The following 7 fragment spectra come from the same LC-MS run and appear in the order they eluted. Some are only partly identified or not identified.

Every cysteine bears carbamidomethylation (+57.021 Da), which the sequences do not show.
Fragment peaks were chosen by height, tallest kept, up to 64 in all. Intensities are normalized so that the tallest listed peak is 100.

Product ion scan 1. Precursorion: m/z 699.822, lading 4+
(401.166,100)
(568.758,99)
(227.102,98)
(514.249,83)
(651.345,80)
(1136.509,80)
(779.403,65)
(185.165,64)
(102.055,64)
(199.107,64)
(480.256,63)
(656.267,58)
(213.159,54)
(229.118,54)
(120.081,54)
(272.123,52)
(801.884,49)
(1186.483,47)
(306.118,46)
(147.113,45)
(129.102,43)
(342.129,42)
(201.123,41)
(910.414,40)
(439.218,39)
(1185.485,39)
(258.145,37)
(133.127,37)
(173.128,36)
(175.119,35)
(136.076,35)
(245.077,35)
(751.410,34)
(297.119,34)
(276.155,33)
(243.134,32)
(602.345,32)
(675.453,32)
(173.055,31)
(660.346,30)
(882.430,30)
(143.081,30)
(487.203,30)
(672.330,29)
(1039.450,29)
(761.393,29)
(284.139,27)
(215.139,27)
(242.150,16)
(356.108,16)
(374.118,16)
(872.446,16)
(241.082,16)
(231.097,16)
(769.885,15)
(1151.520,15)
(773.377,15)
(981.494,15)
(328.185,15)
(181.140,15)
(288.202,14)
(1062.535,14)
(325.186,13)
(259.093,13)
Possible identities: {"RPPEPTTPWQEDPEPEDENLYEK": "90%"}
Modifications: none
Fragment matches:
| m/z | ion |
|---|---|
| 147.113 | y1 |
| 276.155 | y2 |
| 439.218 | y3 |
| 910.414 | y7 |
| 1039.450 | y8 |
| 1136.509 | y9 |
| 568.758 | y9^2+ |
| 480.256 | b4 |
| 779.403 | b7 |
| 1062.535 | b9 |
| 129.102 | y1-H2O |
| 258.145 | y2-H2O |
| 660.346 | b6-H2O |
| 761.393 | b7-H2O |
| 751.410 | a7 |
| 342.129 | EDP internal |
| 356.108 | EDE-H2O internal |
| 374.118 | EDE internal |
| 656.267 | PWQED internal |
| 102.055 | immonium E |
| 136.076 | immonium Y |

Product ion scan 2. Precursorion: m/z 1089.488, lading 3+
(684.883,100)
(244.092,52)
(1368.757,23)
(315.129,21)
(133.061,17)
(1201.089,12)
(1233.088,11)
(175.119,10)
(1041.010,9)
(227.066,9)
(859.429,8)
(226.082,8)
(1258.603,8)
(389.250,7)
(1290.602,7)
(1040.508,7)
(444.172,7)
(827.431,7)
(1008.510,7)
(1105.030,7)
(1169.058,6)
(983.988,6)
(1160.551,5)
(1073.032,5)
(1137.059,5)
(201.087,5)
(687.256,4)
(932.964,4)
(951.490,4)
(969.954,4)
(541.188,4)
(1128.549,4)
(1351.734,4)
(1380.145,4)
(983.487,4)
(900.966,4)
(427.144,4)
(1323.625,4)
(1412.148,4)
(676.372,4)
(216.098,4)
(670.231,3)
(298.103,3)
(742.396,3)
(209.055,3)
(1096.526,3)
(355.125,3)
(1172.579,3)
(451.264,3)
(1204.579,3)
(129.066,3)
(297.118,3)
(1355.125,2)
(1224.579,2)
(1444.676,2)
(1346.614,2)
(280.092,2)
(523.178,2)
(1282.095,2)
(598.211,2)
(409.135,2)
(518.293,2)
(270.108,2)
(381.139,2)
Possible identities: {"DQAENEDGAQENTFSM[Oxidation]DPQLERQVETIR": "99%"}
Modifications: oxidation on M16
Fragment matches:
| m/z | ion |
|---|---|
| 175.119 | y1 |
| 389.250 | y3 |
| 518.293 | y4 |
| 451.264 | y7^2+ |
| 1368.757 | y11 |
| 684.883 | y11^2+ |
| 742.396 | y12^2+ |
| 859.429 | y14^2+ |
| 932.964 | y15^2+ |
| 983.487 | y16^2+ |
| 1040.508 | y17^2+ |
| 1105.030 | y18^2+ |
| 1169.058 | y19^2+ |
| 1204.579 | y20^2+ |
| 1233.088 | y21^2+ |
| 1290.602 | y22^2+ |
| 1355.125 | y23^2+ |
| 1412.148 | y24^2+ |
| 244.092 | b2 |
| 315.129 | b3 |
| 444.172 | b4 |
| 687.256 | b6 |
| 1351.734 | y11-NH3 |
| 676.372 | y11-NH3^2+ |
| 827.431 | y14-CH4SO^2+ |
| 900.966 | y15-CH4SO^2+ |
| 951.490 | y16-CH4SO^2+ |
| 1008.510 | y17-CH4SO^2+ |
| 1073.032 | y18-CH4SO^2+ |
| 1096.526 | y18-NH3^2+ |
| 1137.059 | y19-CH4SO^2+ |
| 1160.551 | y19-NH3^2+ |
| 1172.579 | y20-CH4SO^2+ |
| 1201.089 | y21-CH4SO^2+ |
| 1224.579 | y21-NH3^2+ |
| 1258.603 | y22-CH4SO^2+ |
| 1282.095 | y22-NH3^2+ |
| 1346.614 | y23-NH3^2+ |
| 1380.145 | y24-CH4SO^2+ |
| 226.082 | b2-H2O |
| 227.066 | b2-NH3 |
| 297.118 | b3-H2O |
| 298.103 | b3-NH3 |
| 427.144 | b4-NH3 |
| 541.188 | b5-NH3 |
| 670.231 | b6-NH3 |
| 216.098 | a2 |
| 129.066 | GA internal |
| 201.087 | AE internal |
| 983.988 | y16^2+ iso1 |
| 1041.010 | y17^2+ iso1 |

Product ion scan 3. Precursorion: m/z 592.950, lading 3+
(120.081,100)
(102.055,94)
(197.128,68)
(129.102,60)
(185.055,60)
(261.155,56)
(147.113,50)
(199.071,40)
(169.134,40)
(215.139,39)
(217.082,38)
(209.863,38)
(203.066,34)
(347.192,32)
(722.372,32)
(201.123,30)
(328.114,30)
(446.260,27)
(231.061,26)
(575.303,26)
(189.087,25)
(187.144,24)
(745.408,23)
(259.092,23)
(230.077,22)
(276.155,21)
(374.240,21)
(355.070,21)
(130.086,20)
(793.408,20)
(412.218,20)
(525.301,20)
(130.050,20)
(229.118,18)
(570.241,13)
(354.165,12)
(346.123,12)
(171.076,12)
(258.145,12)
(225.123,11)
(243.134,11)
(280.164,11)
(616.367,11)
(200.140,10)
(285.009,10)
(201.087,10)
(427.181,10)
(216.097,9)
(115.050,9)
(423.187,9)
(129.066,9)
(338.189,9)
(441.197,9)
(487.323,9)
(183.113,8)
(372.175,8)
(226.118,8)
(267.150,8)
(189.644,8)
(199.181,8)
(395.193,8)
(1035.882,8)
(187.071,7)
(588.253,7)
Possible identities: {"DDPVTN[Deamidated]LNNAFEVAEK": "35%", "DDPVTNLN[Deamidated]NAFEVAEK": "25%", "DDPVTNLNNAFEVAEK as its M+1 isotope": "25%", "DDPVTNLNN[Deamidated]AFEVAEK": "20%"}
Fragment matches, taking the likeliest candidate:
| m/z | ion |
|---|---|
| 147.113 | y1 |
| 276.155 | y2 |
| 347.192 | y3 |
| 446.260 | y4 |
| 575.303 | y5 |
| 722.372 | y6 |
| 793.408 | y7 |
| 231.061 | b2 |
| 328.114 | b3 |
| 427.181 | b4 |
| 129.102 | y1-H2O |
| 130.086 | y1-NH3 |
| 258.145 | y2-H2O |
| 203.066 | a2 |
| 102.055 | immonium E |
| 120.081 | immonium F |
Likely interfering peptide: EIESEIDSEEELINK/3 at m/z 592.95, with b2 243.134, y2 261.155, b3 372.175, y3 374.240, y4 487.323, b5 588.253, y5 616.367, y6 745.408

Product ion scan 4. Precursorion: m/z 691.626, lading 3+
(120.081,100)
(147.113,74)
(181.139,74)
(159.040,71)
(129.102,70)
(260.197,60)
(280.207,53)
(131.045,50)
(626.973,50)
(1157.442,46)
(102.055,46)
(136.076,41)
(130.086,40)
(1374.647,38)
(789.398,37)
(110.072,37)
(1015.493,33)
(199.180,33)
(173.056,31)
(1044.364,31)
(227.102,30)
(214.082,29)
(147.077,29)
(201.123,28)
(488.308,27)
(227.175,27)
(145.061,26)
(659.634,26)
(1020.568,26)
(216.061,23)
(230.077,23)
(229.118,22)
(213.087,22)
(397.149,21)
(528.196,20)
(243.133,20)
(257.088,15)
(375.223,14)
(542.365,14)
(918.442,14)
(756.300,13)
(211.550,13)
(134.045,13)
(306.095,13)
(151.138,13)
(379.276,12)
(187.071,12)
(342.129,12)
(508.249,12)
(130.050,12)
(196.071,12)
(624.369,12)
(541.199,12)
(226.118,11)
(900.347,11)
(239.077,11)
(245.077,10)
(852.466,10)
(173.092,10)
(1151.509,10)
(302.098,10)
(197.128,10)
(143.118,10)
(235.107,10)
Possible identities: {"[Carbamyl]-DGSGDSHPDFPEDADIDLK": "99%"}
Modifications: carbamylation on the N-terminus
Fragment matches:
| m/z | ion |
|---|---|
| 147.113 | y1 |
| 260.197 | y2 |
| 375.223 | y3 |
| 488.308 | y4 |
| 789.398 | y7 |
| 918.442 | y8 |
| 1015.493 | y9 |
| 508.249 | y9^2+ |
| 1374.647 | y12 |
| 159.040 | b1 |
| 216.061 | b2 |
| 129.102 | y1-H2O |
| 130.086 | y1-NH3 |
| 131.045 | a1 |
| 302.098 | DAD internal |
| 342.129 | PED internal |
| 397.149 | GDSH internal |
| 528.196 | PEDAD internal |
| 102.055 | immonium E |
| 110.072 | immonium H |
| 120.081 | immonium F |

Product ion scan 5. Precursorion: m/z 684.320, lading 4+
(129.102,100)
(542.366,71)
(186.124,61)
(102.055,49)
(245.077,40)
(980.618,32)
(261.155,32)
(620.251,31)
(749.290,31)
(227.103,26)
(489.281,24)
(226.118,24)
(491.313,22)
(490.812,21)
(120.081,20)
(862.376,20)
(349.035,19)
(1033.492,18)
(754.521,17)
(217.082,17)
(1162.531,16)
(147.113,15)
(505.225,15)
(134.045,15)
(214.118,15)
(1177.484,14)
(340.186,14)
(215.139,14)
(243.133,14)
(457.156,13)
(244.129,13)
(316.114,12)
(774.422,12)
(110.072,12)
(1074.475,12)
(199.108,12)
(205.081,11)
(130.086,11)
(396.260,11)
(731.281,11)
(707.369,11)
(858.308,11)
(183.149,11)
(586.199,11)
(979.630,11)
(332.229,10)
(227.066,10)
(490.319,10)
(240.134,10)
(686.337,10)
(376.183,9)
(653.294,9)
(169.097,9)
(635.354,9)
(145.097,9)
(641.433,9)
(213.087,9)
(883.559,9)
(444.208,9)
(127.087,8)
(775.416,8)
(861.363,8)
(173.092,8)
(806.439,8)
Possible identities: {"NVKFPDEDEILEKDEALEDEDNK": "99%"}
Modifications: none
Fragment matches:
| m/z | ion |
|---|---|
| 147.113 | y1 |
| 261.155 | y2 |
| 376.183 | y3 |
| 505.225 | y4 |
| 620.251 | y5 |
| 749.290 | y6 |
| 862.376 | y7 |
| 1177.484 | y10 |
| 653.294 | y11^2+ |
| 214.118 | b2 |
| 489.281 | b4 |
| 1074.475 | b9 |
| 129.102 | y1-H2O |
| 130.086 | y1-NH3 |
| 244.129 | y2-NH3 |
| 731.281 | y6-H2O |
| 186.124 | a2 |
| 316.114 | DEA internal |
| 444.208 | KDEA internal |
| 457.156 | PDED internal |
| 586.199 | PDEDE internal |
| 102.055 | immonium E |
| 120.081 | immonium F |

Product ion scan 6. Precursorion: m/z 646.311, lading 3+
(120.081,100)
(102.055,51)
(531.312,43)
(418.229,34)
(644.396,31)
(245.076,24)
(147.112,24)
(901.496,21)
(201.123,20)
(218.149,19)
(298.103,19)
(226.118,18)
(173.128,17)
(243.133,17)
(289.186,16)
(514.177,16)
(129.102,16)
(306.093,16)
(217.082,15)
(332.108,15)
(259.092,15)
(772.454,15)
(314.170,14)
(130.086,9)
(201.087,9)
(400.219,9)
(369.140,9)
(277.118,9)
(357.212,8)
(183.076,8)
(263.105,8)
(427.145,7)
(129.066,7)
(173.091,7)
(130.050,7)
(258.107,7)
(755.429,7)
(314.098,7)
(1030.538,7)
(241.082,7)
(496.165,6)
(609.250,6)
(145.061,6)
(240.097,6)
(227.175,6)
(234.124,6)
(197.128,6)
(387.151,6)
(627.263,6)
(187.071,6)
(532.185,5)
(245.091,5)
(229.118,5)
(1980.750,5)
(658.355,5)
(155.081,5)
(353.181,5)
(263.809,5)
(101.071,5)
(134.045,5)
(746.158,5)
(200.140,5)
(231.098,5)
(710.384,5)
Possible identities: {"EADESLNFEEQILEAAK as its M+1 isotope": "90%"}
Modifications: none
Fragment matches:
| m/z | ion |
|---|---|
| 147.112 | y1 |
| 218.149 | y2 |
| 289.186 | y3 |
| 418.229 | y4 |
| 531.312 | y5 |
| 644.396 | y6 |
| 772.454 | y7 |
| 901.496 | y8 |
| 1030.538 | y9 |
| 201.087 | b2 |
| 532.185 | b5 |
| 129.102 | y1-H2O |
| 130.086 | y1-NH3 |
| 200.140 | y2-H2O |
| 201.123 | y2-NH3 |
| 400.219 | y4-H2O |
| 755.429 | y7-NH3 |
| 183.076 | b2-H2O |
| 298.103 | b3-H2O |
| 427.145 | b4-H2O |
| 514.177 | b5-H2O |
| 627.263 | b6-H2O |
| 102.055 | a1 |
| 173.091 | a2 |
| 187.071 | AD internal |
| 217.082 | ES internal |
| 227.175 | IL internal |
| 231.098 | EE-CO internal |
| 240.097 | EQ-H2O internal |
| 241.082 | EE-H2O internal |
| 243.133 | LE internal |
| 245.076 | DE internal |
| 258.107 | EQ internal |
| 259.092 | EE internal |
| 277.118 | FE internal |
| 314.098 | DES-H2O internal |
| 314.170 | LEA internal |
| 332.108 | DES internal |
| 369.140 | EEQ-H2O internal |
| 387.151 | EEQ internal |
| 101.071 | immonium Q |
| 120.081 | immonium F |

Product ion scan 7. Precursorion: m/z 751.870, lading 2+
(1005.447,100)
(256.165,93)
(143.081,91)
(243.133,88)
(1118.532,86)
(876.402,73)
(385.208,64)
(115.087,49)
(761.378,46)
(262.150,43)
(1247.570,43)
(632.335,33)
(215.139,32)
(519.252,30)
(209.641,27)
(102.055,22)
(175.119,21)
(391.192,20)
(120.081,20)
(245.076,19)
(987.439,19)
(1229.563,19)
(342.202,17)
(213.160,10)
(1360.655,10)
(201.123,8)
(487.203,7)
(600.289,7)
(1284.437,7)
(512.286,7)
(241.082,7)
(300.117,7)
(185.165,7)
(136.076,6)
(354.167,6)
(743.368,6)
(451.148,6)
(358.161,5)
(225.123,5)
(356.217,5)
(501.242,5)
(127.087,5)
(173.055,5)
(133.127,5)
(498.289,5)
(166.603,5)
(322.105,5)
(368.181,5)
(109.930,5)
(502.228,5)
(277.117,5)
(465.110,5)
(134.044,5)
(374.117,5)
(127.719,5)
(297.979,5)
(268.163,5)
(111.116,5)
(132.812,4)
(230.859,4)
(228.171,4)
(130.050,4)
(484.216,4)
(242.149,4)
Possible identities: {"[Carbamyl]-VLELEDELQESR": "99%"}
Modifications: carbamylation on the N-terminus
Fragment matches:
| m/z | ion |
|---|---|
| 175.119 | y1 |
| 262.150 | y2 |
| 391.192 | y3 |
| 519.252 | y4 |
| 632.335 | y5 |
| 761.378 | y6 |
| 876.402 | y7 |
| 1005.447 | y8 |
| 1118.532 | y9 |
| 1247.570 | y10 |
| 1360.655 | y11 |
| 143.081 | b1 |
| 256.165 | b2 |
| 385.208 | b3 |
| 498.289 | b4 |
| 501.242 | y4-H2O |
| 502.228 | y4-NH3 |
| 987.439 | y8-H2O |
| 1229.563 | y10-H2O |
| 115.087 | a1 |
| 228.171 | a2 |
| 215.139 | LE-CO internal |
| 225.123 | LE-H2O internal |
| 242.149 | LQ internal |
| 243.133 | LE internal |
| 245.076 | ED internal |
| 356.217 | LEL internal |
| 358.161 | LED internal |
| 374.117 | EDE internal |
| 487.203 | ELED internal |
| 102.055 | immonium E |

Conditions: The analysed material came from Homo sapiens. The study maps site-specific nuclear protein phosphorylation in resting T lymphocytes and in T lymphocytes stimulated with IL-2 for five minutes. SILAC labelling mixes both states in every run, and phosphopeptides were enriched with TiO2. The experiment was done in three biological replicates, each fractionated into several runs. The protein sample was treated with trypsin for digestion. Fragmented by HCD.